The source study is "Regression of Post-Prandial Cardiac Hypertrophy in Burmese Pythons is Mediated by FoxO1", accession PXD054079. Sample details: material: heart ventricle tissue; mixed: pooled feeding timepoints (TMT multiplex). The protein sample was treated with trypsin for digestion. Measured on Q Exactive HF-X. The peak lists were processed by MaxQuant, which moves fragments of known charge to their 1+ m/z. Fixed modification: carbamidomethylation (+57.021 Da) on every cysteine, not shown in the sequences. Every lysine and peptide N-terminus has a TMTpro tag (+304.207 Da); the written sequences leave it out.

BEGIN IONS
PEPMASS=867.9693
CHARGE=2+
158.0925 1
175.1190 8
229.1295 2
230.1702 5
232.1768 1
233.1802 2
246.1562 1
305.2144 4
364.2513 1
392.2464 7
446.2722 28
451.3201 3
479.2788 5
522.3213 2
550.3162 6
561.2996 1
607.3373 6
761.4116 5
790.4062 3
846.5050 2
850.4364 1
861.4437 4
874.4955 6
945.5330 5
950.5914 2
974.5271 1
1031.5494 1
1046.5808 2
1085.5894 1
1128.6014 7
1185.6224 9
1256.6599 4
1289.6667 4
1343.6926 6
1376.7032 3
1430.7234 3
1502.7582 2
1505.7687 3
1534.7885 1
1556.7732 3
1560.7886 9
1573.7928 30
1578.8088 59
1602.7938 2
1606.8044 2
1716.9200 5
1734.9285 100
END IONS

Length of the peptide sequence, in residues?
It contains 16 residues.

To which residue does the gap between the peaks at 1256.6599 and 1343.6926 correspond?
The match is serine (S): gap 87.0327, residue mass 87.0320.

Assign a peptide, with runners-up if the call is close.
SSAGPGLATGADSLAR
Certainty: confident

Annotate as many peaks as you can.
175.1190 [y1], 246.1562 [y2], 446.2722 [y4], 561.2996 [y5], 790.4062 [y8], 861.4437 [y9], 974.5271 [y10], 1031.5494 [y11], 1128.6014 [y12], 1185.6224 [y13], 1256.6599 [y14], 1343.6926 [y15], 392.2464 [b1], 479.2788 [b2], 550.3162 [b3], 607.3373 [b4], 761.4116 [b6], 874.4955 [b7], 945.5330 [b8], 1046.5808 [b9], 1289.6667 [b12], 1376.7032 [b13], 158.0925 [y1-NH3], 229.1295 [y2-NH3], 1085.5894 [b10-H2O], 364.2513 [a1], 522.3213 [a3], 846.5050 [a7], 1734.9285 [precursor], 305.2144 [tag ion]

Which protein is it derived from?
Succinate-semialdehyde dehydrogenase (ALDH5A1, A0A9F2KTV7), residues 44 to 59.

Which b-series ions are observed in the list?
b1, b2, b3, b4, b6, b7, b8, b9, b12 and b13.

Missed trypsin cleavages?
Zero.